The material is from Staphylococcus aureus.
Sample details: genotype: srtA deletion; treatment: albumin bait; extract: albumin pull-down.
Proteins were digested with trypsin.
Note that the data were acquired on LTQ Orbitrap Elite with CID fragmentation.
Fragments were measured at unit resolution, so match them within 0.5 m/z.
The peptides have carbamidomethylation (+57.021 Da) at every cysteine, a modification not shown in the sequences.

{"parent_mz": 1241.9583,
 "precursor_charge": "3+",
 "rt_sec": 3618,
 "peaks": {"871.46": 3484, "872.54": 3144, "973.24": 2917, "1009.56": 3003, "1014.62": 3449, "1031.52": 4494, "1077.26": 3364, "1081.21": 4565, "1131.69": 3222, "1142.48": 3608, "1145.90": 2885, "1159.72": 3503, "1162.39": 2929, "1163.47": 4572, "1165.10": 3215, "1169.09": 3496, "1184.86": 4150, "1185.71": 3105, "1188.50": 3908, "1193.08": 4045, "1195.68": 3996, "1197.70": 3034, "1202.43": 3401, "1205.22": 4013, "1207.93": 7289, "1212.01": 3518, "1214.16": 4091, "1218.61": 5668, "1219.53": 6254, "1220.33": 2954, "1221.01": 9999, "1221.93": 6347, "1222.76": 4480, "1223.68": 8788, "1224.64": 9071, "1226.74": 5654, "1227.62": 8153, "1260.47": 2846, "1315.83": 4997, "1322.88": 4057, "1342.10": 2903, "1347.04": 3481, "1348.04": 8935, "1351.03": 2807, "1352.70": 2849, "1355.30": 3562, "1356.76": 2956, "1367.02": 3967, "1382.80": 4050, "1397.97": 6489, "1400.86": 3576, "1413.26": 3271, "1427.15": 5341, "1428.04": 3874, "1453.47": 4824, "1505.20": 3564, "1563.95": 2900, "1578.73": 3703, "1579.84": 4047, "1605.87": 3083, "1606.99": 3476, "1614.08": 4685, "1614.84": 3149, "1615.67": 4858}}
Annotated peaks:
m/z 871.46: y7
m/z 973.24: b17++
m/z 1031.52: y8
m/z 1081.21: b19++
m/z 1159.72: y9
m/z 1162.39: y19++ or b20++
m/z 1218.61: y20++
m/z 1219.53: b21++
m/z 1400.86: y11
m/z 1427.15: b24++
m/z 1453.47: y24++
m/z 1563.95: y12
m/z 1606.99: b27++
What it could be:
- FKDLGEEHFKGLVLIAFSQ(deam)YLQQCPFDEHVK	0.50
- FKDLGEEHFKGLVLIAFSQYLQQCPFDEHVK at M+1	0.05
- FKDLGEEHFKGLVLIAFSQYLQ(deam)QCPFDEHVK	0.05
- something else	0.40
Neutral mass: 3722.853 Da